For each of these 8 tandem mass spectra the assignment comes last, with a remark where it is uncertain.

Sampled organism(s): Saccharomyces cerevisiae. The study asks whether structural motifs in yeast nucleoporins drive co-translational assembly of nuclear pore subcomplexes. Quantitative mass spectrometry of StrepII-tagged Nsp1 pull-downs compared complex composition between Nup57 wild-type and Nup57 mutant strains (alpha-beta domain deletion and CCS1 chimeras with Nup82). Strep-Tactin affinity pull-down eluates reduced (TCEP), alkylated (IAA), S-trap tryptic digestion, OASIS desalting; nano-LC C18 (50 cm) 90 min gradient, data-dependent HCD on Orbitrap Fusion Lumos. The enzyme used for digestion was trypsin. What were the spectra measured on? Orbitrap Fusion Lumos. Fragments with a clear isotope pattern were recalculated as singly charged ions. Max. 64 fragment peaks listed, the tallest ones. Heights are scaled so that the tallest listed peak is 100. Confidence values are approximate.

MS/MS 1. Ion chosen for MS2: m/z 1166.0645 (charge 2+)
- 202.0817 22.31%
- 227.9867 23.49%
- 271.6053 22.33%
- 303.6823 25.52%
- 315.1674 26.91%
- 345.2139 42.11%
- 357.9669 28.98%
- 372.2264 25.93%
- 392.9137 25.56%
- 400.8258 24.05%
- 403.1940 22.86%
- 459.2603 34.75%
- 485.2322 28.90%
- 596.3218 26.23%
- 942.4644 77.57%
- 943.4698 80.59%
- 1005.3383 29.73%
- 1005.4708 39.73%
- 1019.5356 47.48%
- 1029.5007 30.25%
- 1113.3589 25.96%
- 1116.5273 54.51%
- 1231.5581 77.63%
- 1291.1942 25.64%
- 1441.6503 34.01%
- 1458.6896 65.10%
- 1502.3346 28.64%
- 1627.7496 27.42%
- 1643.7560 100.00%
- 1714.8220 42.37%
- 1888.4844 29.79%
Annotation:
202.0817,NS internal
315.1674,GSIG internal
345.2139,y(3)
459.2603,y(4)
485.2322,b(6)-H2O
942.4644,y(9)
943.4698,y(9) isotope
1029.5007,y(10)
1116.5273,y(11)
1231.5581,y(12)
1441.6503,y(14)-NH3
1458.6896,y(14)
1643.7560,y(16)
1714.8220,y(17)
Call: SGSIGTLANANIDSSPANNSNPTK via the M+1 peak - 0.90
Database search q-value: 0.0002 | Species: Saccharomyces cerevisiae | Precursor neutral mass: 2330.114 Da (M+1 peak)

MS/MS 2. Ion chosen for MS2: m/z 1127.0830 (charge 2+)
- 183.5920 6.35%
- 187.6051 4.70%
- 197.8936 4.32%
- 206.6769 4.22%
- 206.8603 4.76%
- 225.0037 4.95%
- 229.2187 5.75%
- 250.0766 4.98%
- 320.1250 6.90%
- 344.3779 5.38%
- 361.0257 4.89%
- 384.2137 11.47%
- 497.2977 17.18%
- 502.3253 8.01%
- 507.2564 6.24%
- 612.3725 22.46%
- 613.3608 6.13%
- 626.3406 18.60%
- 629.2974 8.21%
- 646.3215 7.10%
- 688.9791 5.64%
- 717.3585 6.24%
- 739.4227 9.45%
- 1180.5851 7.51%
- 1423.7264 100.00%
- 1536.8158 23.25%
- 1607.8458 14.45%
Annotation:
320.1250,b(3)
612.3725,y(6)
629.2974,b(6)-NH3
646.3215,b(6)
717.3585,b(7)
1423.7264,y(13)
1536.8158,y(14)
1607.8458,y(15)
Call: N[Deamidated]GFVNLALPFFGFSEPIASPK - 0.75
Precursor neutral mass: 2252.151 Da

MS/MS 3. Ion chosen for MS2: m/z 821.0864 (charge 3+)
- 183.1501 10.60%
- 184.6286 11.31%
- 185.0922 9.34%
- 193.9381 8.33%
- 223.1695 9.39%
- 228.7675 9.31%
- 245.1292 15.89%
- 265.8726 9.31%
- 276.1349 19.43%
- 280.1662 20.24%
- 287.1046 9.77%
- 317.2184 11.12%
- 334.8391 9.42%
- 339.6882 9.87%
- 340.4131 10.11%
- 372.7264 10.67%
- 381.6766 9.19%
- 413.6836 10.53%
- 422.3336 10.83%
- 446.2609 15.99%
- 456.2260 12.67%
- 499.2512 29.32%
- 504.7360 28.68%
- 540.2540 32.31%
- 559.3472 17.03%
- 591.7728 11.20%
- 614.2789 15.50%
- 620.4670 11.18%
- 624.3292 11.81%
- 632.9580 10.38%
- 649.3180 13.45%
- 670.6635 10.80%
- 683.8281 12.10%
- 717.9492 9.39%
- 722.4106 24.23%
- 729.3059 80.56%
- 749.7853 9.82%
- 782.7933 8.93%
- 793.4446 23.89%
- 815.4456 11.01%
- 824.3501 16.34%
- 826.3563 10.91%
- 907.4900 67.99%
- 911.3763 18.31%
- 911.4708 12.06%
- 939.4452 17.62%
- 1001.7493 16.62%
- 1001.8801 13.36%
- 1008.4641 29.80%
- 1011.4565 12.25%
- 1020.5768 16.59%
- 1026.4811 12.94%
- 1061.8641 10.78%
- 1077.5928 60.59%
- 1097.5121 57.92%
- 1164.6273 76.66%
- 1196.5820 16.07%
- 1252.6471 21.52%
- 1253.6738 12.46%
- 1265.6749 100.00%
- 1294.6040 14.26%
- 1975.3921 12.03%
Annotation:
185.0922,b(2)
317.2184,y(3)
446.2609,y(4)
499.2512,b(5)
559.3472,y(5)
614.2789,b(6)
722.4106,y(6)
729.3059,b(7)
793.4446,y(7)
826.3563,b(8)
907.4900,y(8)
939.4452,b(9)
1008.4641,b(10)-H2O
1020.5768,y(9)
1026.4811,b(10)
1077.5928,y(10)
1097.5121,b(11)
1164.6273,y(11)
1196.5820,b(12)
1265.6749,y(12)
Call: PSTNVDDPLSAVTSGINAYLEAVK - 0.99
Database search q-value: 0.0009 | Species: Saccharomyces cerevisiae | Precursor neutral mass: 2460.237 Da

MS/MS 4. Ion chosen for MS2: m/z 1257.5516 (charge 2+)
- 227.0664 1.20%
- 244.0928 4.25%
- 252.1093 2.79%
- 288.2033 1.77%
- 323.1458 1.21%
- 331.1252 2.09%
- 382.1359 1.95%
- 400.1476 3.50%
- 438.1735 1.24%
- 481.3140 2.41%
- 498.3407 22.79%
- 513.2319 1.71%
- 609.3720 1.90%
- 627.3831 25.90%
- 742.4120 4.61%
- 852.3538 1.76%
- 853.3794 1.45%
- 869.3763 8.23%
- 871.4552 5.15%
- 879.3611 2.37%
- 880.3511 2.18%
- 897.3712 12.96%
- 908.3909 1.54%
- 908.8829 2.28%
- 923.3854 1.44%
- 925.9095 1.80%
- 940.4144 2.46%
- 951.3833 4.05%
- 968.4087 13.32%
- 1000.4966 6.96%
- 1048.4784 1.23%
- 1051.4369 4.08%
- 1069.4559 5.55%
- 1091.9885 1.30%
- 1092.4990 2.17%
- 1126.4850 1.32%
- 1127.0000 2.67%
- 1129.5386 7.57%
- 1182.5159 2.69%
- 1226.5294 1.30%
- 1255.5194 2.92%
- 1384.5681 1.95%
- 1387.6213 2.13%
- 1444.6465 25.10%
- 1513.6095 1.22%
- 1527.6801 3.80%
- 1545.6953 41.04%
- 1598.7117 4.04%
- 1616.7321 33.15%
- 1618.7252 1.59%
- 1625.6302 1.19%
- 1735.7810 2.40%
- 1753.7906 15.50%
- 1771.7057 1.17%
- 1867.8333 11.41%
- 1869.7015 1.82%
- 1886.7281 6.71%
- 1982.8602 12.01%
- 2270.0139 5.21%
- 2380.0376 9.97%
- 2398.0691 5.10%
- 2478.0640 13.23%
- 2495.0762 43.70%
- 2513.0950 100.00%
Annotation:
227.0664,b(2)-NH3
244.0928,b(2)
252.1093,NH internal
288.2033,y(2)
323.1458,NHA internal
331.1252,b(3)
400.1476,b(4)-H2O
438.1735,DNHA internal
481.3140,y(4)-NH3
498.3407,y(4)
513.2319,b(5)-H2O
609.3720,y(5)-H2O
627.3831,y(5)
742.4120,y(6)
869.3763,a(8)
871.4552,y(7)
879.3611,b(8)-H2O
880.3511,b(8)-NH3
897.3712,b(8)
925.9095,y(16)-NH3^2+
940.4144,a(9)
951.3833,b(9)-NH3
968.4087,b(9)
1000.4966,y(8)
1048.4784,y(18)^2+
1051.4369,b(10)-H2O
1069.4559,b(10)
1091.9885,y(19)^2+
1092.4990,y(19)^2+ isotope
1126.4850,b(11)
1127.0000,y(20)-NH3^2+
1129.5386,y(9)
1255.5194,b(12)
1384.5681,b(13)
1387.6213,y(11)
1444.6465,y(12)
1513.6095,b(14)
1527.6801,y(13)-H2O
1545.6953,y(13)
1598.7117,y(14)-H2O
1616.7321,y(14)
1625.6302,b(15)-NH3
1735.7810,y(15)-H2O
1753.7906,y(15)
1771.7057,b(16)
1867.8333,y(16)
1869.7015,b(17)-NH3
1886.7281,b(17)
1982.8602,y(17)
2270.0139,y(20)
2380.0376,y(21)-H2O
2398.0691,y(21)
2513.0950,prec
Call: DQSSIDNHATGEEEEEDEPLLR via the M+1 peak - 0.99
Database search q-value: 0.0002 | Species: Saccharomyces cerevisiae | Precursor neutral mass: 2513.089 Da (M+1 peak)

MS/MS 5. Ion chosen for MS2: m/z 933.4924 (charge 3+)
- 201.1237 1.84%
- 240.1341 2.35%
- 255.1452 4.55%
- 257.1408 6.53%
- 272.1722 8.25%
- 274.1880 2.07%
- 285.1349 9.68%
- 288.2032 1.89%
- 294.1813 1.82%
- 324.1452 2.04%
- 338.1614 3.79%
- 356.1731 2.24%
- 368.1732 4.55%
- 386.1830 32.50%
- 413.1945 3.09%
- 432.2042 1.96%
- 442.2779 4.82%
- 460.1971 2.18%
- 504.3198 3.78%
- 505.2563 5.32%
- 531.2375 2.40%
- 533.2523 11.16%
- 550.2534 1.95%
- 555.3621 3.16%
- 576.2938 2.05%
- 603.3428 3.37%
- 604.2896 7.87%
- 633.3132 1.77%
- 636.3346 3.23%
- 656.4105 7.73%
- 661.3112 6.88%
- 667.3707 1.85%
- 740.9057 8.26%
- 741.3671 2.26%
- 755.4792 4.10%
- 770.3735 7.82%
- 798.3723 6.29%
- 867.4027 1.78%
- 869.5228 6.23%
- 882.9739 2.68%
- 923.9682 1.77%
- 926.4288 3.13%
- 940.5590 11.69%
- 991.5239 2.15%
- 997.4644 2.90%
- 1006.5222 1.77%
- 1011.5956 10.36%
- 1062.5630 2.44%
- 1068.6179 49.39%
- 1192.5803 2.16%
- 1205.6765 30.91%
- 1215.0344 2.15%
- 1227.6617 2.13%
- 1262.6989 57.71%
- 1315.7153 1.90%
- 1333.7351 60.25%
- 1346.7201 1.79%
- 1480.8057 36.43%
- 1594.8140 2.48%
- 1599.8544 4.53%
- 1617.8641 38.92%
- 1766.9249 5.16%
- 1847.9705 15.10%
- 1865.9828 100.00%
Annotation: none
Call: no reliable match
Precursor neutral mass: 2797.455 Da

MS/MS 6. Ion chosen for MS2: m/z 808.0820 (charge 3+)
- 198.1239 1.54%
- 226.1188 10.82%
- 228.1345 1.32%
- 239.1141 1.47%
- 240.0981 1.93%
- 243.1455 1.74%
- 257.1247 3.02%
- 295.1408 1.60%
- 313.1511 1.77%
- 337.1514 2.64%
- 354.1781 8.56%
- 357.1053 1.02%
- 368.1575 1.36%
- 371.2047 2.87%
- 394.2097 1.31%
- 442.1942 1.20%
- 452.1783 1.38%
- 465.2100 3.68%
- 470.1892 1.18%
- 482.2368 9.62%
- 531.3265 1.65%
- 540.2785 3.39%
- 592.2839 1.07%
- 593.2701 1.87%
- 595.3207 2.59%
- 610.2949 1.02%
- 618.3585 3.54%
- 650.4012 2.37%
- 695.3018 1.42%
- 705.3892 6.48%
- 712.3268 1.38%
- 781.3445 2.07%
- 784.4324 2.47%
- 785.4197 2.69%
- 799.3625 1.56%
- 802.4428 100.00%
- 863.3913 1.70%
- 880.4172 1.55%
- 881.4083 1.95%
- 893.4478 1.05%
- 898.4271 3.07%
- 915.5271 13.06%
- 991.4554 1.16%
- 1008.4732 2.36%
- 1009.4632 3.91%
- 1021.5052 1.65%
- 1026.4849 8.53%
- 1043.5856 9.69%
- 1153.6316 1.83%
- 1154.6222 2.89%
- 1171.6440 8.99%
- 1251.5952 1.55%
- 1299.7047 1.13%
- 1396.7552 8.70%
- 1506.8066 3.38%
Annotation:
198.1239,PQ-CO internal
226.1188,PQ internal
228.1345,b(2)
257.1247,QQ internal
295.1408,SPQ-H2O internal
313.1511,SPQ internal
354.1781,QPQ internal
470.1892,b(5)-NH3
482.2368,QPQQ internal
531.3265,y(5)
540.2785,PQSVQ internal
595.3207,PQQQI internal
618.3585,y(6)
695.3018,b(7)-NH3
705.3892,y(7)
712.3268,b(7)
781.3445,b(8)-H2O
784.4324,y(8)-H2O
785.4197,y(8)-NH3
799.3625,b(8)
802.4428,y(8)
880.4172,b(9)-H2O
881.4083,b(9)-NH3
898.4271,b(9)
915.5271,y(9)
1008.4732,b(10)-H2O
1009.4632,b(10)-NH3
1026.4849,b(10)
1043.5856,y(10)
1153.6316,y(11)-H2O
1154.6222,y(11)-NH3
1171.6440,y(11)
1251.5952,b(12)
1299.7047,y(12)
1396.7552,y(13)
1506.8066,y(14)-H2O
Call: LNN[Deamidated]GSPQSVQPQQQIPSSSGVLR - 0.90
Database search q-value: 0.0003 | Species: Saccharomyces cerevisiae | Precursor neutral mass: 2421.224 Da

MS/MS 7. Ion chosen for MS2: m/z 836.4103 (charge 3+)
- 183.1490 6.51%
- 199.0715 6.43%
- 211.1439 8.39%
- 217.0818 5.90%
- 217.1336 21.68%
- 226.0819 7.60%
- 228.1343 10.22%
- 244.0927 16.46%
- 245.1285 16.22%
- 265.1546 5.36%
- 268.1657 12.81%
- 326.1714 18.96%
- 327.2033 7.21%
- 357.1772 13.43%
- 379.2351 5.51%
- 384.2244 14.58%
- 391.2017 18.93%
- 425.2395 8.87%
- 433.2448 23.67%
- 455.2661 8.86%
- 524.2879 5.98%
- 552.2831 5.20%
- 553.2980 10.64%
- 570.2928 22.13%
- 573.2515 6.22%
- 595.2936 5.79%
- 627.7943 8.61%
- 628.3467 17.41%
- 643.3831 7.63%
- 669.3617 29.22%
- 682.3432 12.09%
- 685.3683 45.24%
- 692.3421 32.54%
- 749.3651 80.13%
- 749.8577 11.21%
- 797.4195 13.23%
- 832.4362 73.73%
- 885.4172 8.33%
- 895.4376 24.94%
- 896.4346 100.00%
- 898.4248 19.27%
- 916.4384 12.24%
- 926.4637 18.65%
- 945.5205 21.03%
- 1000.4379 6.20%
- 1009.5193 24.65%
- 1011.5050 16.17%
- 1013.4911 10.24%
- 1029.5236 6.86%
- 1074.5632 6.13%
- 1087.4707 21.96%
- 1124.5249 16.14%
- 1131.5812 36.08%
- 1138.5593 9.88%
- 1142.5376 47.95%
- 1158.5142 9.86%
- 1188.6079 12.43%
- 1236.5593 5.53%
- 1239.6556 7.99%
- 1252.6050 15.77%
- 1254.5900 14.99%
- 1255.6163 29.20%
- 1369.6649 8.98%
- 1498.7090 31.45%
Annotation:
183.1490,PL-CO internal
199.0715,ES-H2O internal
211.1439,PL internal
217.0818,ES internal
217.1336,a(2)
226.0819,NE-H2O internal
228.1343,VQ internal
244.0927,NE internal
245.1285,b(2)
326.1714,PLD internal
327.2033,y(3)-CH4SO
357.1772,VQE internal
384.2244,y(4)-CH4SO
391.2017,y(3)
425.2395,PLDV internal
455.2661,b(4)
552.2831,b(5)-H2O
553.2980,PLDVQ internal
570.2928,b(5)
595.2936,y(5)
628.3467,y(6)-CH4SO
669.3617,b(6)
682.3432,PLDVQE internal
685.3683,y(7)-CH4SO
692.3421,y(6)
749.3651,y(7)
797.4195,b(7)
832.4362,y(8)-CH4SO
896.4346,y(8)
926.4637,b(8)
945.5205,y(9)-CH4SO
1009.5193,y(9)
1013.4911,b(9)
1074.5632,y(10)-CH4SO
1124.5249,b(10)-H2O
1138.5593,y(10)
1142.5376,b(10)
1188.6079,y(11)-CH4SO
1252.6050,y(11)
1255.6163,b(11)
1369.6649,b(12)
1498.7090,b(13)
Call: PFPLDVQESELNEIFGPFGPM[Oxidation]K - 0.99
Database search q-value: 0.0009 | Species: Saccharomyces cerevisiae | Precursor neutral mass: 2506.209 Da

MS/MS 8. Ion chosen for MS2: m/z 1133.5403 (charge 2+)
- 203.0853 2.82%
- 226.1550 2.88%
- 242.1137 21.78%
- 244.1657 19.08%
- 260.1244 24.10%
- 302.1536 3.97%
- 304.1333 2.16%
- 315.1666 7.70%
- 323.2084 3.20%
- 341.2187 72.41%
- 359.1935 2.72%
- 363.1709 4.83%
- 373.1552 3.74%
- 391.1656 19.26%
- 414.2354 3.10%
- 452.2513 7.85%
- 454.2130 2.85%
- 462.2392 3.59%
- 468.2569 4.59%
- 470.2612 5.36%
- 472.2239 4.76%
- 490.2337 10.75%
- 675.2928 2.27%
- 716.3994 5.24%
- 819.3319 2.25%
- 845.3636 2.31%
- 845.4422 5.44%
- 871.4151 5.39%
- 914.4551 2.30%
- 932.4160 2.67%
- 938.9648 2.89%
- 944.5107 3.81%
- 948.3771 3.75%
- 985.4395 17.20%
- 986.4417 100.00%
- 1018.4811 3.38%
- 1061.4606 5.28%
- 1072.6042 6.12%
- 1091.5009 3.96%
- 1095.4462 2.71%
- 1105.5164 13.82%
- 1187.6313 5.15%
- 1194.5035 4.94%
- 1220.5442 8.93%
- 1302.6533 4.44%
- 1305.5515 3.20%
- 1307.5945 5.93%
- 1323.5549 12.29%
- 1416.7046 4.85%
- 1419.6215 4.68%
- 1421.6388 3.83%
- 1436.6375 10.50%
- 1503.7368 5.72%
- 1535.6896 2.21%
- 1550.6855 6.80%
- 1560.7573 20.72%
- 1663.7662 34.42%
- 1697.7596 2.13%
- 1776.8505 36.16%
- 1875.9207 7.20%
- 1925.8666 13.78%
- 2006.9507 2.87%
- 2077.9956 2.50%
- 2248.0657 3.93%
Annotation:
203.0853,AM internal
226.1550,y(2)-H2O
242.1137,b(3)-H2O
244.1657,y(2)
260.1244,b(3)
302.1536,AMV internal
304.1333,TAM internal
323.2084,y(3)-H2O
341.2187,y(3)
363.1709,a(4)
373.1552,b(4)-H2O
391.1656,b(4)
452.2513,y(4)-H2O
462.2392,a(5)
470.2612,y(4)
472.2239,b(5)-H2O
490.2337,b(5)
716.3994,y(6)
845.4422,y(7)
944.5107,y(8)
1072.6042,y(9)
1187.6313,y(10)
1302.6533,y(11)
1305.5515,b(13)-NH3
1416.7046,y(12)
1421.6388,b(14)
1503.7368,y(13)
1550.6855,b(15)
1560.7573,y(14)
1663.7662,y(15)
1697.7596,b(16)
1776.8505,y(16)
1875.9207,y(17)
1925.8666,b(18)
2006.9507,y(18)
2077.9956,y(19)
Call: STAMVLCGSNDDKVEFVEPPK - 0.99
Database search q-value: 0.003 | Species: Saccharomyces cerevisiae | Precursor neutral mass: 2265.066 Da